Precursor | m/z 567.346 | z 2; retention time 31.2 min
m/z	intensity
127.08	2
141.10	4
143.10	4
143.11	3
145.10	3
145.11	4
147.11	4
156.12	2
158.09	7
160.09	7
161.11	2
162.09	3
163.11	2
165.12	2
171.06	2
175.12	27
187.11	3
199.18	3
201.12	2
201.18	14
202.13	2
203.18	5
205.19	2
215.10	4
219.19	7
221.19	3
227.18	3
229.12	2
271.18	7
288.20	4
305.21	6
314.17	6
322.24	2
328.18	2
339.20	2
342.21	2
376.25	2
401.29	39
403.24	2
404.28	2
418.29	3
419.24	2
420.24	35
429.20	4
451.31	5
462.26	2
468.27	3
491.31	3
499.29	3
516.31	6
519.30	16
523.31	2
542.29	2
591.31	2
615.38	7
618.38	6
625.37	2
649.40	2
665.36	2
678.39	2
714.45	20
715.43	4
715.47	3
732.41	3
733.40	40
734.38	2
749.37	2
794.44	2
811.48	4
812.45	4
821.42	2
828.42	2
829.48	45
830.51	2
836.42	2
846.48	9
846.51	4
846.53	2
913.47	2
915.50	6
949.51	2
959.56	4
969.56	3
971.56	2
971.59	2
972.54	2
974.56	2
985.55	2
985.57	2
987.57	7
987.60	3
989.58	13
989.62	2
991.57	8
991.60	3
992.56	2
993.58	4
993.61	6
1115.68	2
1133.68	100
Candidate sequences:
1) (+304.21)-DVVDLIR	0.95
Elemental formula: C43[13C]7H88N13[15N]O15; Order not fixed by the main ion series: none
Annotated peaks:
158.09: y1-NH3
175.12: y1
271.18: y2-NH3
288.20: y2
305.21: whole tag
328.18: int VDL
401.29: y3
420.24: b1
491.31: a2
499.29: y4-NH3
516.31: y4
519.30: b2
615.38: y5
618.38: b3
714.45: y6
733.40: b4
846.48: b5
959.56: b6
1133.68: precursor

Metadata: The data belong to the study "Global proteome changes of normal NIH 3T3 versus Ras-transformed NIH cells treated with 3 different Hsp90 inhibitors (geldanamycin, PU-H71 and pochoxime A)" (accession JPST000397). Sampled organism(s): Mus musculus. Conditions of this sample: material: cultured fibroblast cells; time: 24 h treatment; medium: DMEM with 10% fetal bovine serum; mixed in run: normal NIH-3T3 and Ras-transformed NIH-3T3 cells treated with vehicle (DMSO), geldanamycin, PU-H71 or pochoxime A. The proteins had been digested by trypsin. For these measurements the instrument was TripleTOF 5600.